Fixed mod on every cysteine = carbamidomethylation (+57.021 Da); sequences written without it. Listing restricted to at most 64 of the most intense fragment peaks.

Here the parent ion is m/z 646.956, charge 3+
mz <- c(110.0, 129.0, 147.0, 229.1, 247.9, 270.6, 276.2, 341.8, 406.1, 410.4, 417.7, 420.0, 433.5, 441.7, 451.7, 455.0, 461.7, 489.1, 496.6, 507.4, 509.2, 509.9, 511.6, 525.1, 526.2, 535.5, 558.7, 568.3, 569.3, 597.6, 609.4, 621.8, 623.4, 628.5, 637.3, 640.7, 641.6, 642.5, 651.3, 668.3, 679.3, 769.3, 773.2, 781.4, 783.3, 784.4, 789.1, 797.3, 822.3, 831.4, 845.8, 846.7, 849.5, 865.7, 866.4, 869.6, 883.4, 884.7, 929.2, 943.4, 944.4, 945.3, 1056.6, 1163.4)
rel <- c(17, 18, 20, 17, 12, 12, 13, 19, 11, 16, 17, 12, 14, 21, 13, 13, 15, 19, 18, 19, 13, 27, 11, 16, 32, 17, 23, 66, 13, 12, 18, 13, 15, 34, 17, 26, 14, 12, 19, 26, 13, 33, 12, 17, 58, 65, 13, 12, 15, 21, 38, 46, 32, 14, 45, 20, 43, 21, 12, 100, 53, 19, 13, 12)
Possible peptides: {"NPGSVAENNLCSQYEEK": "99%"}
Elemental formula: C79H123N23O32S | Calculated monoisotopic mass: 1937.8425 Da | Cleavages seen: 8 of 16 | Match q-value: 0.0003 | Order not fixed by the main ion series: N1-A6, E7-N8, S12-Q13, Y14-E15
Peaks accounted for: y(7) at 943.4 | y(4) at 568.3 | y(6) at 783.3 | y(7) M+1 at 944.4 | b(9) at 883.4 | b(8) at 769.3 | b(6) at 526.2 | y(1) at 147.0 | b(7)-H2O at 637.3 | y(2) at 276.2 | y(8) at 1056.6 | b(6)-NH3 at 509.2 | y(4) M+1 at 569.3

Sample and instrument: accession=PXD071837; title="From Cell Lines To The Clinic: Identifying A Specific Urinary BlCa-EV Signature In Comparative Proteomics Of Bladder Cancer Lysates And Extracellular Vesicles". The sample under study is from Homo sapiens. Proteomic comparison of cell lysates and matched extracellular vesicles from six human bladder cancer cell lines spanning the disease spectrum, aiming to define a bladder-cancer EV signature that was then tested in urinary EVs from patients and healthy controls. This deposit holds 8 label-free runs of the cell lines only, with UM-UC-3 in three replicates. The proteins underwent trypsin digestion. Run on Orbitrap Eclipse, fragmented with HCD. Fragments were measured at unit resolution, so match them within 0.5 m/z.